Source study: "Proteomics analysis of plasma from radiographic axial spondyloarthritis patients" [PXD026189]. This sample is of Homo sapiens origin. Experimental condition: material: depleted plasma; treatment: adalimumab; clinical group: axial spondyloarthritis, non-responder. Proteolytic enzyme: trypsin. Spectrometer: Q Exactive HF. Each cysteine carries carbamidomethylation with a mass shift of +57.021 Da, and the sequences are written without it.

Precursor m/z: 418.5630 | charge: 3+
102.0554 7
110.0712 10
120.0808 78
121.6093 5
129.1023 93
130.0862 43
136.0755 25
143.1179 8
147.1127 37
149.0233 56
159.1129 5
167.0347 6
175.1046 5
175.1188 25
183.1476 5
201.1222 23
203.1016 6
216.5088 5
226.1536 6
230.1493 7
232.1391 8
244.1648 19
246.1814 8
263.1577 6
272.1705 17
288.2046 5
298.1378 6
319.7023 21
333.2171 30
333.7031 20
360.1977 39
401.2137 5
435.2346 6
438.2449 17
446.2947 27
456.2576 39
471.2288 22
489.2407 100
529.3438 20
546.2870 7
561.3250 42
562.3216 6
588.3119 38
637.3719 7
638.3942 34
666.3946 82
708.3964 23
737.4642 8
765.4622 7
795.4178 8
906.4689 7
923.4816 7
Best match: TTKQSFDLSVK (prob. 0.99)
Modifications: none; Chemical formula: C55H92N14O19; Explained intensity: 37%; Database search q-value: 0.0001; Source protein: Apolipoprotein B-100 (APOB, P04114); Residues: 3164-3174; Species: Homo sapiens
Labelled peaks: y1-18 129.1023 | immonium F 120.0808 | y1-17 130.0862 | y5 561.3250 | y1 147.1127 | y3 333.2171 | y4 446.2947 | y6 708.3964 | y2 246.1814 | y7 795.4178 | y8 923.4816 | b5 546.2870 | y8-17 906.4689 | b2 203.1016 | a2 175.1046